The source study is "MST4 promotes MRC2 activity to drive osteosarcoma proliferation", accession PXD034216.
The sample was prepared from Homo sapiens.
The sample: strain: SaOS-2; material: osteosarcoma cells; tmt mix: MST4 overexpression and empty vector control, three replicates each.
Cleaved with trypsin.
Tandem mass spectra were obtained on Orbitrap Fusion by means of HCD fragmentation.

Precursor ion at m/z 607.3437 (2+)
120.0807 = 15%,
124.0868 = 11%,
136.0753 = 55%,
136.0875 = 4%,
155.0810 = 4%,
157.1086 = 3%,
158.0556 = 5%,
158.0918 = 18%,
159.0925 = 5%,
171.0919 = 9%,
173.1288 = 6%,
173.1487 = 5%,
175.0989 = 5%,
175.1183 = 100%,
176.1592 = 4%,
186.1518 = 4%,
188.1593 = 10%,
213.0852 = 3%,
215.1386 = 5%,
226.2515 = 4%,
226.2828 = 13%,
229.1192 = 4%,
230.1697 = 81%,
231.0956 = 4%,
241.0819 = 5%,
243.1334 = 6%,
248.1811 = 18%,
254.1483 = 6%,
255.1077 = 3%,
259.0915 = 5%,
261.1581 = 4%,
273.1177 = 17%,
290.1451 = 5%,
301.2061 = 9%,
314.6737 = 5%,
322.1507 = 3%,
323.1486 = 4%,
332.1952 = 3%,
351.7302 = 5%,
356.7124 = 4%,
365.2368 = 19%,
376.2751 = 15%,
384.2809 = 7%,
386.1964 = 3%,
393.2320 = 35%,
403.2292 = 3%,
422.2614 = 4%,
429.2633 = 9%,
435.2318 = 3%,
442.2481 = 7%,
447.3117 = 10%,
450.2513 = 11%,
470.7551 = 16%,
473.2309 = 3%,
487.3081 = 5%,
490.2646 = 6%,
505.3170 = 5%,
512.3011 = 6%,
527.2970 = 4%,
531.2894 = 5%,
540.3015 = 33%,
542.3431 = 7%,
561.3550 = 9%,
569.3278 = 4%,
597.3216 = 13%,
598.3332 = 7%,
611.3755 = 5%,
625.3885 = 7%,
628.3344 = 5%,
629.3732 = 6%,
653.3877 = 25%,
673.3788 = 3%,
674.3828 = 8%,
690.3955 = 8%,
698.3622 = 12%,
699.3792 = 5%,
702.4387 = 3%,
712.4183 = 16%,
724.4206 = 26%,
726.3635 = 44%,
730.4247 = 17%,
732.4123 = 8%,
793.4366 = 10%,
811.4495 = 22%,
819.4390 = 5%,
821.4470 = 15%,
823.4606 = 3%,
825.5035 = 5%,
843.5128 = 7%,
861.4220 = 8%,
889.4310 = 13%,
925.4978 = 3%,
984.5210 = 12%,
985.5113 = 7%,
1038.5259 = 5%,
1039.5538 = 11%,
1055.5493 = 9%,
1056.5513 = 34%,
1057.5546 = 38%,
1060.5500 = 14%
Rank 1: (tmt)-YFLASLDR, probability 0.99
Molecular formula: C54[13C]4H89N12[15N]O15 | Calculated mass: 1212.6706 Da | Mass error: +1.9 ppm | Bonds covered: 7 of 7 | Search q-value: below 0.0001 | Protein's organism: Homo sapiens | Measured neutral mass: 1212.673 Da | Order not shown by the fragments: none
Peak identities:
| m/z | ion |
|---|---|
| 175.1183 | y1 |
| 290.1451 | y2 |
| 403.2292 | y3 |
| 490.2646 | y4 |
| 674.3828 | y6 |
| 821.4470 | y7 |
| 393.2320 | b1 |
| 540.3015 | b2 |
| 653.3877 | b3 |
| 724.4206 | b4 |
| 811.4495 | b5 |
| 1039.5538 | b7 |
| 157.1086 | y1-18 |
| 158.0918 | y1-17 |
| 273.1177 | y2-17 |
| 386.1964 | y3-17 |
| 473.2309 | y4-17 |
| 793.4366 | b5-18 |
| 365.2368 | a1 |
| 512.3011 | a2 |
| 625.3885 | a3 |
| 598.3332 | p-18^2+ |
| 332.1952 | int(FLA) |
| 120.0807 | F immonium |
| 136.0753 | Y immonium |
| 230.1697 | tag ion |